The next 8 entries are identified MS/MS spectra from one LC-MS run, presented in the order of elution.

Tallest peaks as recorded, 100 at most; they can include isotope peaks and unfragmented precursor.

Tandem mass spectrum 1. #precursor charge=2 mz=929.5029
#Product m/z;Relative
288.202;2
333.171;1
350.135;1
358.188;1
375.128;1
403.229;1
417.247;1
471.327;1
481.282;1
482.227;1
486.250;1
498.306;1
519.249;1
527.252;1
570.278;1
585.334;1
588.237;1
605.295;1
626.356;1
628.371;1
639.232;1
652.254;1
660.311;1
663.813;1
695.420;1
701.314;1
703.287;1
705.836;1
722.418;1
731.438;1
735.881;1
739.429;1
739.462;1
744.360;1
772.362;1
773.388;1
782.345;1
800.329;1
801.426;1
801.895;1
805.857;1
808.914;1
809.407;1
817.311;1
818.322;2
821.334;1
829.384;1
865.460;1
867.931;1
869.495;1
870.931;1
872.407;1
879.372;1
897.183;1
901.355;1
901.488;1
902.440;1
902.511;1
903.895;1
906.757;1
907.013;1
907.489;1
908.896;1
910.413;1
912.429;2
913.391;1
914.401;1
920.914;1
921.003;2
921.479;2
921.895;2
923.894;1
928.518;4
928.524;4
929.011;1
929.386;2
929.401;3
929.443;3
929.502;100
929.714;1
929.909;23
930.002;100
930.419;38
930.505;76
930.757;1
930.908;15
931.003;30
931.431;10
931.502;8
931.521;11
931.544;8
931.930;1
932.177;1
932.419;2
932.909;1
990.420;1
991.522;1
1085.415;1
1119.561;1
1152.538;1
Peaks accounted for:
y2 288.202
y3 403.229
y10 1119.561
y14 2+ 808.914
y15 2+ 865.460
b4 498.306
b5 626.356
y13-H2O 2+ 735.881
b4-NH3 481.282
b6-NH3 722.418
precursor 2+ 929.502
precursor 2+ isotope 930.002
precursor 2+ 2nd isotope 930.505
precursor 2+ 3rd isotope 931.003
Candidate: KLQQQIESGVSEKDIR
Reliability: very likely
Competing matches: none in contention

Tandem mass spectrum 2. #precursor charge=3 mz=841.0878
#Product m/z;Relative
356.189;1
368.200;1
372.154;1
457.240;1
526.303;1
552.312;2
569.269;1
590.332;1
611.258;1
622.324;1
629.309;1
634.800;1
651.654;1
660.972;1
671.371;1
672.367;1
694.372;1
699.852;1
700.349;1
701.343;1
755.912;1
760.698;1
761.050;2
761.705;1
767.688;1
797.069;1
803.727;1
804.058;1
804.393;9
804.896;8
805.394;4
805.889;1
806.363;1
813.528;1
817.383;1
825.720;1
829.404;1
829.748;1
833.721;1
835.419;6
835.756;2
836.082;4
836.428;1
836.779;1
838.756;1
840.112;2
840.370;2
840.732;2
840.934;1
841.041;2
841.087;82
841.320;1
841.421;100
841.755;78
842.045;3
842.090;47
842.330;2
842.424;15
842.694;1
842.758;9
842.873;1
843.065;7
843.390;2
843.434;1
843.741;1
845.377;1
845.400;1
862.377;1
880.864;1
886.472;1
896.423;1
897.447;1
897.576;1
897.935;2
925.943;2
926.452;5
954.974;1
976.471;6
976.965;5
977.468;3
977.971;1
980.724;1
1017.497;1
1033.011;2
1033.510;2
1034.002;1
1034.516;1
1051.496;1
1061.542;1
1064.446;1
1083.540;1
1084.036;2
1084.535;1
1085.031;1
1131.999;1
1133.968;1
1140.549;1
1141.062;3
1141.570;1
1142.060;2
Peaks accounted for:
y11 2+ 634.800
y15 2+ 804.393
y16 2+ 897.447
y18 2+ 976.471
y19 2+ 1033.011
y20 2+ 1083.540
y21 2+ 1140.549
b3 356.189
b4 457.240
b6 671.371
b18 2+ 925.943
b5-H2O 552.312
b10-NH3 1051.496
precursor-NH3 3+ 835.419
precursor 3+ 841.087
int. NRP 368.200
y15 2+ isotope 804.896
y15 2+ 2nd isotope 805.394
y15 2+ 3rd isotope 805.889
precursor-NH3 3+ isotope 835.756
precursor 3+ isotope 841.421
precursor 3+ 2nd isotope 841.755
precursor 3+ 3rd isotope 842.090
y18 2+ isotope 976.965
y18 2+ 2nd isotope 977.468
y18 2+ 3rd isotope 977.971
y19 2+ isotope 1033.510
y20 2+ isotope 1084.036
y20 2+ 2nd isotope 1084.535
y20 2+ 3rd isotope 1085.031
Candidate: LQNTITGWPGGKPNAEDANRPER
Reliability: near certain
Competing matches: none in contention

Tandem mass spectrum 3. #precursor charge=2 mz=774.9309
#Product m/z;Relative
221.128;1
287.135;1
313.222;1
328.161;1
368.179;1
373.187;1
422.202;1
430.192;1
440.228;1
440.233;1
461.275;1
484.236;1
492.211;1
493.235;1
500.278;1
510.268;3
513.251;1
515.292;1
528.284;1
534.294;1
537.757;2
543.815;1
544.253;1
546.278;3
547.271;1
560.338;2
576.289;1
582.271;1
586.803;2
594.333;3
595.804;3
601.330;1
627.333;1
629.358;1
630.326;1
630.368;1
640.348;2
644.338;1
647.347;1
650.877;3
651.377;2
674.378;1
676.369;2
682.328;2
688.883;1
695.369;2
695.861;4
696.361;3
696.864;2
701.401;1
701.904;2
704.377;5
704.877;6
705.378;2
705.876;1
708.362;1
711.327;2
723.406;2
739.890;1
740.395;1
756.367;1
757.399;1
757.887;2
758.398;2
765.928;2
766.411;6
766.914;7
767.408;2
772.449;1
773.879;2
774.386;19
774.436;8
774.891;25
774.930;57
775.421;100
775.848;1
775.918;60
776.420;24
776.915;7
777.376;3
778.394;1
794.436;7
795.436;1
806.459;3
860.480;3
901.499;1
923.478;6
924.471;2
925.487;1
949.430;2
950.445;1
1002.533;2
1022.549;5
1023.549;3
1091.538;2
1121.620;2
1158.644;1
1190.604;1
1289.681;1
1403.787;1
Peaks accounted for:
y7 772.449
y8 901.499
y9 2+ 515.292
y11 2+ 594.333
y12 2+ 650.877
y13 2+ 701.401
b10 1091.538
b10 2+ 546.278
b11 1190.604
b11 2+ 595.804
b12 1289.681
b10-NH3 2+ 537.757
b11-H2O 2+ 586.803
a2 221.128
precursor-H2O 2+ 765.928
precursor-NH3 2+ 766.411
precursor 2+ 774.930
y12 2+ isotope 651.377
precursor-NH3 2+ isotope 766.914
precursor-NH3 2+ 2nd isotope 767.408
Candidate: FTIGTKEENAVVIK
Reliability: near certain
Competing matches: none in contention
Probably mixed in: AAQGTVVEAYLDKGK/2 at m/z 775.41, with b4 328.161, y5 560.338, y6 723.406, y7 794.436, y8 923.478, y9 1022.549, y10 1121.620

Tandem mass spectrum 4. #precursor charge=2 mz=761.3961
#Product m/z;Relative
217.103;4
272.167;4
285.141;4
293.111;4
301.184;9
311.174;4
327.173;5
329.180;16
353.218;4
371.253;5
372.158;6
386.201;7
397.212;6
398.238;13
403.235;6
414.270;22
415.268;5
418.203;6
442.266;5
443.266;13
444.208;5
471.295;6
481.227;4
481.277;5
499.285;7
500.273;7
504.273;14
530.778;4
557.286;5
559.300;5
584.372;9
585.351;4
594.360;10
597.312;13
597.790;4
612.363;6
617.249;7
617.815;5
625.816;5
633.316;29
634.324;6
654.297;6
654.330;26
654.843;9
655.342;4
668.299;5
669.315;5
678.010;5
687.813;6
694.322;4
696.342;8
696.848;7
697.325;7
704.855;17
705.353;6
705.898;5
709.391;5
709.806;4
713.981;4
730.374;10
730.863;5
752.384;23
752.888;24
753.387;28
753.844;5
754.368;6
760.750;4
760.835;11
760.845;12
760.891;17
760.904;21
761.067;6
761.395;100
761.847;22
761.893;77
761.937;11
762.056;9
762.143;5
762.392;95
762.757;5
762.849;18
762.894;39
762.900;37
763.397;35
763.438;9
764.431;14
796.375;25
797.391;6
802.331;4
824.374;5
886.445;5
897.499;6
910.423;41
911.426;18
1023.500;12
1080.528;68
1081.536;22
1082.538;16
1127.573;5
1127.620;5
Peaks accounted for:
y3 403.235
y4 504.273
y5 633.316
y6 796.375
y7 910.423
y8 1023.500
y9 1080.528
y10 2+ 597.312
y11 2+ 625.816
y12 2+ 654.330
y13 2+ 704.855
b4 329.180
b5 442.266
b6 499.285
b7 612.363
y3-NH3 386.201
y13-NH3 2+ 696.342
b4-H2O 311.174
b6-H2O 481.277
b7-H2O 594.360
b8-NH3 709.391
a4 301.184
a5 414.270
a7 584.372
precursor-H2O 2+ 752.384
precursor-NH3 2+ 752.888
precursor 2+ 761.395
int. YE 293.111
int. LGLN 398.238
y5 isotope 634.324
y13-NH3 2+ isotope 696.848
y13 2+ isotope 705.353
precursor-NH3 2+ isotope 753.387
precursor 2+ isotope 761.893
y7 isotope 911.426
y9 isotope 1081.536
y9 2nd isotope 1082.538
Candidate: LTGGLGLNYETLDR
Reliability: near certain
Competing matches: none in contention

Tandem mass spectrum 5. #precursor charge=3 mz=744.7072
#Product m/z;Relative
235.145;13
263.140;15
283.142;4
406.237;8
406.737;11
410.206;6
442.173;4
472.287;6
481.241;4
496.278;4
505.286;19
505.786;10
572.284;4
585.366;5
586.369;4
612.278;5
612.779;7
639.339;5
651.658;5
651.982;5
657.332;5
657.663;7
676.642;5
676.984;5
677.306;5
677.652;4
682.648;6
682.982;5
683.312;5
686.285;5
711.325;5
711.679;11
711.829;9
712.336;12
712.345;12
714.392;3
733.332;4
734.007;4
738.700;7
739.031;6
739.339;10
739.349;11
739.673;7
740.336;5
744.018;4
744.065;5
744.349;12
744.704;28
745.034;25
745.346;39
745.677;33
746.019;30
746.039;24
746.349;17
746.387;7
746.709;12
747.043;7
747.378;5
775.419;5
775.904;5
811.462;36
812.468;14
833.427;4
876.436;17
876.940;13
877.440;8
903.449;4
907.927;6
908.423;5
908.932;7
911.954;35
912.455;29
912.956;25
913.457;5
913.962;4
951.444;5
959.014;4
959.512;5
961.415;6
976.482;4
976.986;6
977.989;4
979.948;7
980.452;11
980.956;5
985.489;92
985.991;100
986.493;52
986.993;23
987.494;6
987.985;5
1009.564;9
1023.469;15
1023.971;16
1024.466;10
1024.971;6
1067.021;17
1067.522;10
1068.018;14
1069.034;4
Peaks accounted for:
y4 472.287
y5 585.366
y7 811.462
y7 2+ 406.237
y9 1009.564
y9 2+ 505.286
y16 2+ 876.436
y17 2+ 911.954
y18 2+ 985.489
y18 3+ 657.332
y19 2+ 1067.021
y19 3+ 711.679
b2 263.140
b3 410.206
b4 481.241
b11 2+ 612.278
b13 2+ 711.325
y9-H2O 2+ 496.278
y17-NH3 2+ 903.449
y18-H2O 2+ 976.482
a2 235.145
precursor-H2O 3+ 738.700
precursor 3+ 744.704
y9 2+ isotope 505.786
b11 2+ isotope 612.779
y18 3+ isotope 657.663
precursor-H2O 3+ isotope 739.031
precursor 3+ isotope 745.034
y7 isotope 812.468
y16 2+ isotope 876.940
y16 2+ 2nd isotope 877.440
y17 2+ isotope 912.455
y17 2+ 2nd isotope 912.956
y17 2+ 3rd isotope 913.457
y18-H2O 2+ isotope 976.986
y18 2+ isotope 985.991
y18 2+ 2nd isotope 986.493
y18 2+ 3rd isotope 986.993
y19 2+ isotope 1067.522
y19 2+ 2nd isotope 1068.018
Candidate: VYFASDQHFGAPTPELSLPR
Reliability: near certain
Competing matches: none in contention

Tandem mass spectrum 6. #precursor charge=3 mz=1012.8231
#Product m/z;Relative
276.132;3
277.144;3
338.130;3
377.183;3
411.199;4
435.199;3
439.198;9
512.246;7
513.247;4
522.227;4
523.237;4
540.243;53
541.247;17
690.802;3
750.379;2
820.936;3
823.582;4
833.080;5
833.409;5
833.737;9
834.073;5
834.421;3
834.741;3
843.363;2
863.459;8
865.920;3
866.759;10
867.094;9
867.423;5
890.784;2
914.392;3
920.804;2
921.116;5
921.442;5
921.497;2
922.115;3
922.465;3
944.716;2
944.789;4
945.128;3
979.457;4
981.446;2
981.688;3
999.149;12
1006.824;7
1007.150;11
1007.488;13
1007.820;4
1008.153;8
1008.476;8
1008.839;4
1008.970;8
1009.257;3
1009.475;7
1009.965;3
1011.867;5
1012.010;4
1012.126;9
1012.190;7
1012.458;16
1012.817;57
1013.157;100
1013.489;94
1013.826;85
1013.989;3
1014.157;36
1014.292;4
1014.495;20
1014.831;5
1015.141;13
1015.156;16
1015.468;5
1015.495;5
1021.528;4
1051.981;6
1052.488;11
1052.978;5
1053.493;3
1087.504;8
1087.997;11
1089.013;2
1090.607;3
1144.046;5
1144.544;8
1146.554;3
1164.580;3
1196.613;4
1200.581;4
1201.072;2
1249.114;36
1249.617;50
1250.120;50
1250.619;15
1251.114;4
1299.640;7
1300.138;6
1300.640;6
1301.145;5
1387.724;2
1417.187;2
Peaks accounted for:
y3 435.199
y14 2+ 865.920
y18 2+ 1051.981
y19 2+ 1087.504
y20 2+ 1144.046
y21 2+ 1200.581
y22 2+ 1249.114
y23 2+ 1299.640
y24 3+ 921.116
y25 3+ 944.789
b3 276.132
b4 439.198
b5 540.243
b7 750.379
b8 863.459
b10 1021.528
b5-H2O 522.227
a4 411.199
a5 512.246
precursor-H2O 3+ 1006.824
precursor 3+ 1012.817
a5 isotope 513.247
b5 isotope 541.247
y25 3+ isotope 945.128
precursor-H2O 3+ isotope 1007.150
precursor-H2O 3+ 2nd isotope 1007.488
precursor-H2O 3+ 3rd isotope 1007.820
precursor 3+ isotope 1013.157
precursor 3+ 2nd isotope 1013.489
precursor 3+ 3rd isotope 1013.826
y18 2+ isotope 1052.488
y19 2+ isotope 1087.997
y20 2+ isotope 1144.544
y21 2+ isotope 1201.072
y22 2+ isotope 1249.617
y22 2+ 2nd isotope 1250.120
y22 2+ 3rd isotope 1250.619
y23 2+ isotope 1300.138
y23 2+ 2nd isotope 1300.640
y23 2+ 3rd isotope 1301.145
Candidate: GFAYTPIIASGNNANVLHYIENNQQC(+57.02)K
Reliability: very likely
Competing matches: none in contention

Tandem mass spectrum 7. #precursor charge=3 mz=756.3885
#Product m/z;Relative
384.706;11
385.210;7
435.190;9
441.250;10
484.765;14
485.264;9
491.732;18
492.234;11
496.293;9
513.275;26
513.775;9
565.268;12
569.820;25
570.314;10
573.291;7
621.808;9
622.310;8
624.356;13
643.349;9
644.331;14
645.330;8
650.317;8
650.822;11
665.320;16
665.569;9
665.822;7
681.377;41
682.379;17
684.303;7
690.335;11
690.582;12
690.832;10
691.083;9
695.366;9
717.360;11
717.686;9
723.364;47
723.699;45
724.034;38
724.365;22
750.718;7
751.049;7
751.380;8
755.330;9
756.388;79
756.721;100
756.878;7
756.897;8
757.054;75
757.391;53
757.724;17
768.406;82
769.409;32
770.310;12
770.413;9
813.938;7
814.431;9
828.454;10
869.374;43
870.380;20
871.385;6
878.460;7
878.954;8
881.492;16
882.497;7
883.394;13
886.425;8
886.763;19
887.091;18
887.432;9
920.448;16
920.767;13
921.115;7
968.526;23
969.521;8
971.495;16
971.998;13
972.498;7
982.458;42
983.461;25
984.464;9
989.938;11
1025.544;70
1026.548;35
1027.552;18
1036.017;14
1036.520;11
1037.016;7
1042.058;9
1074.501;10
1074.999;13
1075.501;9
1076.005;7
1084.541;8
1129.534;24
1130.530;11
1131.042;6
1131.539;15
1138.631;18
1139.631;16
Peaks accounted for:
y4 496.293
y5 624.356
y6 681.377
y7 768.406
y7 2+ 384.706
y8 881.492
y8 2+ 441.250
y9 968.526
y9 2+ 484.765
y10 1025.544
y10 2+ 513.275
y11 1138.631
y11 2+ 569.820
y12 2+ 643.349
y15 2+ 813.938
y16 2+ 878.460
y17 2+ 971.495
y18 2+ 1036.017
y19 2+ 1084.541
y19 3+ 723.364
b7 869.374
b8 982.458
b9 1129.534
precursor 3+ 756.388
int. PEWENN 770.310
y7 2+ isotope 385.210
y9 2+ isotope 485.264
y10 2+ isotope 513.775
y6 isotope 682.379
y19 3+ isotope 723.699
y19 3+ 2nd isotope 724.034
y19 3+ 3rd isotope 724.365
precursor 3+ isotope 756.721
precursor 3+ 2nd isotope 757.054
precursor 3+ 3rd isotope 757.391
y7 isotope 769.409
y7 2nd isotope 770.413
b7 isotope 870.380
b7 2nd isotope 871.385
y16 2+ isotope 878.954
y8 isotope 882.497
y9 isotope 969.521
y17 2+ isotope 971.998
y17 2+ 2nd isotope 972.498
b8 isotope 983.461
b8 2nd isotope 984.464
y10 isotope 1026.548
y10 2nd isotope 1027.552
y18 2+ isotope 1036.520
y18 2+ 2nd isotope 1037.016
b9 isotope 1130.530
b9 2nd isotope 1131.539
y11 isotope 1139.631
Candidate: VPEWENNLFIGSLSGQHIAR
Reliability: near certain
Competing matches: none in contention

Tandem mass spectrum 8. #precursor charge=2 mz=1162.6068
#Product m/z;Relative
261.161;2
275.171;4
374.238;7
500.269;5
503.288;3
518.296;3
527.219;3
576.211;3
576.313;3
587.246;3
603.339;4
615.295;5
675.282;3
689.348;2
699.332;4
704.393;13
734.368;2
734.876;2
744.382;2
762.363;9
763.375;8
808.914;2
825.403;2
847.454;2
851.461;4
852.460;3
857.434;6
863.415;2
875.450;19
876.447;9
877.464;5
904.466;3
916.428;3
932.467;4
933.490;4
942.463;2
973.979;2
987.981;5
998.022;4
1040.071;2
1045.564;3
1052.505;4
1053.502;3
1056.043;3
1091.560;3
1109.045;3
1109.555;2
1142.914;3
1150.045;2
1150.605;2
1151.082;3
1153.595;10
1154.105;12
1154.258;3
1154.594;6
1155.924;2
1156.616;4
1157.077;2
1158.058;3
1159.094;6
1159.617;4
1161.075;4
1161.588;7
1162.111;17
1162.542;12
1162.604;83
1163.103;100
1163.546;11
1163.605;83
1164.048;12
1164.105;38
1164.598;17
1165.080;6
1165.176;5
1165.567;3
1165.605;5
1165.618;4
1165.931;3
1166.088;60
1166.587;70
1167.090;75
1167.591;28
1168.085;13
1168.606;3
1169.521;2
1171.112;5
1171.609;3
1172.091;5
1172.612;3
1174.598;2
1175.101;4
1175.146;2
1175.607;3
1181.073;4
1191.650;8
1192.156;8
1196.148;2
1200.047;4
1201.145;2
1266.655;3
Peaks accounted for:
y3 275.171
y4 374.238
y6 603.339
y7 704.393
y8 851.461
y11 1150.605
y19 2+ 998.022
b5 500.269
b6 615.295
b7 762.363
b8 875.450
b9 932.467
b10 1045.564
b11 1174.598
y17-NH3 2+ 904.466
b8-H2O 857.434
a7 734.368
a8 847.454
precursor-H2O 2+ 1153.595
precursor 2+ 1162.604
y8 isotope 852.460
b8 isotope 876.447
precursor-H2O 2+ isotope 1154.105
precursor 2+ isotope 1163.103
precursor 2+ 2nd isotope 1163.605
precursor 2+ 3rd isotope 1164.105
b11 isotope 1175.607
Candidate: LTDLGDFIGIEGELFTTQVGAK
Reliability: near certain
Competing matches: none in contention

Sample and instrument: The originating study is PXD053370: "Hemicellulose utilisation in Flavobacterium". Origin (species): Flavobacterium sp. F52. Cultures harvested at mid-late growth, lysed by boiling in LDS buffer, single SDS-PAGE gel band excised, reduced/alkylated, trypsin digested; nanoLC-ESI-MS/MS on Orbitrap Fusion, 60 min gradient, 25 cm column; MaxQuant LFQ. Protease for the digest: trypsin. These spectra were measured on Orbitrap Fusion.